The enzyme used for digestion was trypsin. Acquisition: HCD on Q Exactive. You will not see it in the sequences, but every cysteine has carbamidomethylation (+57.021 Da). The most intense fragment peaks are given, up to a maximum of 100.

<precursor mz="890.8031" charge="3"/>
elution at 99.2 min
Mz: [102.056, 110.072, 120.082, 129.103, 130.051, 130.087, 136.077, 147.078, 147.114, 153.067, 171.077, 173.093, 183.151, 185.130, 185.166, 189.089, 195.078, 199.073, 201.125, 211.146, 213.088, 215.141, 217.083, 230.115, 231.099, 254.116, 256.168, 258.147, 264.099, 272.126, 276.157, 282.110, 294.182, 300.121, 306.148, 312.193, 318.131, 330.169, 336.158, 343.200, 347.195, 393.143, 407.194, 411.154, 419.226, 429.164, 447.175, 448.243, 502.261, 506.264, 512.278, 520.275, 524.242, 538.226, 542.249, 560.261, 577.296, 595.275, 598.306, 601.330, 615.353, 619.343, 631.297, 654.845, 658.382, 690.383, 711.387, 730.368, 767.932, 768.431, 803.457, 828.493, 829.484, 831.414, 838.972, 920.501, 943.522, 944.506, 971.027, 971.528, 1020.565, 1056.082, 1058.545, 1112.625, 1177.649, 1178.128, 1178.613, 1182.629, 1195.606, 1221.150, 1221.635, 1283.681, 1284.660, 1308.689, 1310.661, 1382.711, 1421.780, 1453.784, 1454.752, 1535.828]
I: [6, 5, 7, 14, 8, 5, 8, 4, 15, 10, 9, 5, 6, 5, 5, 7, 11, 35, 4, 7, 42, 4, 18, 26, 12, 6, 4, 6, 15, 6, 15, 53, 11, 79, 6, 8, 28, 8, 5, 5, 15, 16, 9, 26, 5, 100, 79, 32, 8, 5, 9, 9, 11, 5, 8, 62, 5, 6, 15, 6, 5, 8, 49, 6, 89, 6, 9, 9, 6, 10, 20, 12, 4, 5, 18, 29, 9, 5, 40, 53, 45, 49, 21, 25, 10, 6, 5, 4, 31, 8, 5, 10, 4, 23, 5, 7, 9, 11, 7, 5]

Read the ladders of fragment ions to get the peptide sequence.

The precursor sits at m/z 890.8031 with charge 3+, so the neutral mass is 2669.387 Da.

y series, read from the C-terminus, starting from water plus a proton (19.018):
y1 147.114: +128.096 = K
y2 276.157: +129.043 = E
y3 347.195: +71.038 = A
y4 448.243: +101.048 = T
y6 658.382: +210.139 = maybe L/I + P; order not shown
y8 828.493: +170.111 = maybe A + V, or G + L/I; order not shown
y9 943.522: +115.029 = D
y10 1058.545: +115.023 = D
y11 1195.606: +137.061 = H
y12 1308.689: +113.083 = L/I
y13 1421.780: +113.091 = L/I
Step from the last y ion to MH+: 1248.61 = residues not identified by this step

With a proton (1.007) as the starting point, the b ladder from the N-terminus reads:
b1 130.051: +129.044 = tentatively E
b2 231.099: +101.048 = T
b3 318.131: +87.032 = S
b4 447.175: +129.044 = E
b5 560.261: +113.086 = L/I
b6 631.297: +71.036 = A
b7 730.368: +99.071 = V
b8 831.414: +101.046 = T

From b 831.414, y 1421.780 and the neutral mass: 418.21 = residues not identified by this step

What the steps support is [gap 129.044]TSELAVT[gap 418.21]LLHDD[gap 170.111][gap 210.139]TAEK; they leave the rest open. I and L are not distinguished.

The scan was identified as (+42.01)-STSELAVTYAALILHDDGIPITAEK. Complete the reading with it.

- (+42.01)-S: calculated 129.043, observed 129.044
- YAAL: calculated 418.222, observed 418.21
- GI: calculated 170.106, observed 170.111
- PI: calculated 210.137, observed 210.139
Peptide mass: 2669.380 Da (calculated).

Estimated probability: 0.99
Peak labels: 102.06 is a1, 110.07 is Imm-H, 129.10 is y1-H2O, 130.05 is b1, 130.09 is y1-NH3, 136.08 is Imm-Y, 147.11 is y1, 171.08 is internal-TS-H2O, 173.09 is internal-TA, 183.15 is internal-IP-CO, 185.13 is internal-LA, 189.09 is internal-TS, 199.07 is internal-SE-H2O, 201.13 is internal-VT, 211.15 is internal-IP, 213.09 is b2-H2O, 215.14 is internal-IT, 217.08 is internal-SE, 231.10 is b2, 256.17 is internal-AAL, 258.15 is y2-H2O, 276.16 is y2, 294.18 is internal-PIT-H2O, 300.12 is b3-H2O, 306.15 is internal-YAA, 312.19 is internal-PIT, 318.13 is b3, 330.17 is y3-NH3, 336.16 is internal-TYA, 347.20 is y3, 407.19 is internal-TYAA, 429.16 is b4-H2O, 447.18 is b4, 448.24 is y4, 512.28 is internal-PITAE, 542.25 is b5-H2O, 560.26 is b5, 598.31 is y11^2, 631.30 is b6, 654.85 is y12^2, 658.38 is y6, 711.39 is y13^2, 730.37 is b7, 767.93 is y14^2, 768.43 is y14^2 13C, 803.46 is y15^2, 828.49 is y8, 831.41 is b8, 838.97 is y16^2, 920.50 is y17^2, 943.52 is y9, 971.03 is y18^2, 971.53 is y18^2 13C, 1020.57 is y19^2, 1056.08 is y20^2, 1058.55 is y10, 1112.63 is y21^2, 1195.61 is y11, 1308.69 is y12, 1421.78 is y13